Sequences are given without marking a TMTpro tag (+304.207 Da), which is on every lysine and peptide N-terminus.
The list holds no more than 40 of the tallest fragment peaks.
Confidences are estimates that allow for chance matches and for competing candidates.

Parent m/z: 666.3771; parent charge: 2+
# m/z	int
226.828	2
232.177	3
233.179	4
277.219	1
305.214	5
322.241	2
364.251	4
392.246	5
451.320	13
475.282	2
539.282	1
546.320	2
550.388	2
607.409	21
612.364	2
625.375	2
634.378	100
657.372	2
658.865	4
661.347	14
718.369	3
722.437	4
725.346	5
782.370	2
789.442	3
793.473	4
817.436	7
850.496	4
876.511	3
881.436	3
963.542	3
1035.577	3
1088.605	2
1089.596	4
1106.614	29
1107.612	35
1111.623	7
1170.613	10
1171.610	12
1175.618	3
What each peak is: 634.378 -> precursor-CH4SO++, 607.409 -> y3+, 661.347 -> b4-CH4SO+, 451.320 -> y1+, 817.436 -> b6-CH4SO+, 725.346 -> b4+, 392.246 -> b1+, 305.214 -> whole tag, 364.251 -> a1+, 722.437 -> y4+, 793.473 -> y5+, 881.436 -> b6+, 876.511 -> y6-CH4SO+, 718.369 -> b5-CH4SO+, 475.282 -> b2-CH4SO+, 546.320 -> b3-CH4SO+, 657.372 -> precursor-H2O++, 550.388 -> y2+, 782.370 -> b5+, 539.282 -> b2+
Candidate: SM(+15.99)ADGVK - very high, 99%
Elemental formula: C44[13C]14H100N10[15N]4O18S; Mass error: -1.2 ppm; Backbone bonds with an ion: 6 of 6; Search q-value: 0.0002; Observed mass: 1330.740 Da; Stretches of unproven order: none

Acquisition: Digestion: trypsin. MS instrument: Orbitrap Fusion Lumos.